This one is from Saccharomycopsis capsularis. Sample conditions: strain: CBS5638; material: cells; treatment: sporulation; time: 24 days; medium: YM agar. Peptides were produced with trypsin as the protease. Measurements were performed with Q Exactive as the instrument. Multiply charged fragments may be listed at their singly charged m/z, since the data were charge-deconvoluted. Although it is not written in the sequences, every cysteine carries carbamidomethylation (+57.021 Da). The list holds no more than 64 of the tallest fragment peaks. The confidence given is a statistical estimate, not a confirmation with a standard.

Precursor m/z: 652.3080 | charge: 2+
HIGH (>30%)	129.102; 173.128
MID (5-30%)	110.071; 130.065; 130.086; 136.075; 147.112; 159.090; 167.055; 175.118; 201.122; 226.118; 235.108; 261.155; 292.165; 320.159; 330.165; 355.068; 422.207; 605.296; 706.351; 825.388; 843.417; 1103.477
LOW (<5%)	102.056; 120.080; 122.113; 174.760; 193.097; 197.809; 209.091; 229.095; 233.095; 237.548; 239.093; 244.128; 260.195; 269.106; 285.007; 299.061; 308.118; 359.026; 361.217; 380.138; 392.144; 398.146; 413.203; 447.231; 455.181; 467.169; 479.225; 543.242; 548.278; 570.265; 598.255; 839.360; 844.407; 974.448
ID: SIEMHTGTWNK, confident, 99%
Chemical formula: C56H86N16O18S | Calculated mass: 1302.6027 Da | From protein: 2-oxoglutarate reductase (DASC09_017610, A0AAV5QID5) | Location: 176-186 | Stretches of unproven order: S1-I2
Peak assignments:
| m/z | ion |
|---|---|
| 147.11 | y(1) |
| 261.16 | y(2) |
| 447.23 | y(3) |
| 548.28 | y(4) |
| 605.30 | y(5) |
| 706.35 | y(6) |
| 843.42 | y(7) |
| 422.21 | y(7)(2+) |
| 974.45 | y(8) |
| 1103.48 | y(9) |
| 201.12 | b(2) |
| 330.17 | b(3) |
| 598.26 | b(5) |
| 129.10 | y(1)-H2O |
| 130.09 | y(1)-NH3 |
| 244.13 | y(2)-NH3 |
| 825.39 | y(7)-H2O |
| 413.20 | y(7)-H2O(2+) |
| 479.23 | y(8)-NH3(2+) |
| 543.24 | y(9)-H2O(2+) |
| 839.36 | b(8)-H2O |
| 173.13 | a(2) |
| 570.27 | a(5) |
| 269.11 | internal MH |
| 380.14 | internal EMH-H2O |
| 398.15 | internal EMH |
| 102.06 | imm(E) |
| 110.07 | imm(H) |
| 159.09 | imm(W) |